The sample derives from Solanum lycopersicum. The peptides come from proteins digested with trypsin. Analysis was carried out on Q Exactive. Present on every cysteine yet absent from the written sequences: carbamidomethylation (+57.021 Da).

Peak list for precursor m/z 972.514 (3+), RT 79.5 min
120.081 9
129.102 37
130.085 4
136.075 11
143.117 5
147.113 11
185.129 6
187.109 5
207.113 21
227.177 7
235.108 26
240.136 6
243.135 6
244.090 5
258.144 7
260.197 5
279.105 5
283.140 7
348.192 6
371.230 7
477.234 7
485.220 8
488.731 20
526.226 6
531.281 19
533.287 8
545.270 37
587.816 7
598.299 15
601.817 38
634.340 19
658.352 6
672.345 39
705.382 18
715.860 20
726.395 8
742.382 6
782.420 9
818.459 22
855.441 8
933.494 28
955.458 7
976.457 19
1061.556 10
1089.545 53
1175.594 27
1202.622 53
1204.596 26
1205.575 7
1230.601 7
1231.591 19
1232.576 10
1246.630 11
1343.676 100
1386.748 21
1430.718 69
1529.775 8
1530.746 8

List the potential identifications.
AYIEKPNCIILAVSPANQDLATSDAIK - almost certain, 99%

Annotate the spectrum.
{"147.113": "y1", "260.197": "y2", "533.287": "y5", "634.340": "y6", "705.382": "y7", "818.459": "y8", "933.494": "y9", "1061.556": "y10", "531.281": "y10^2", "1175.594": "y11", "1246.630": "y12", "1343.676": "y13", "672.345": "y13^2", "1430.718": "y14", "715.860": "y14^2", "1529.775": "y15", "235.108": "b2", "348.192": "b3", "477.234": "b4", "976.457": "b8", "488.731": "b8^2", "1089.545": "b9", "545.270": "b9^2", "1202.622": "b10", "601.817": "b10^2", "658.352": "b11^2", "1386.748": "b12", "129.102": "y1-H2O", "130.085": "y1-NH3", "258.144": "y5-H2O^2", "207.113": "a2", "185.129": "internal LA", "187.109": "internal VS", "227.177": "internal II", "243.135": "internal IE", "283.140": "internal PAN", "371.230": "internal IEK", "485.220": "internal PNCI", "526.226": "internal PANQD", "598.299": "internal PNCII", "136.075": "immonium Y"}

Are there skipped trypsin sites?
No.

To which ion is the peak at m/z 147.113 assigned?
mz=147.113; ion=y1; description=the last residue (K), charge 1+

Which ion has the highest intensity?
Identity of m/z 1343.676: y13 - the last 13 residues (PANQDLATSDAIK), charge 1+.

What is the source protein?
Phragmoplastin (LOC101251925, A0A3Q7ELS6), residues 168 to 194.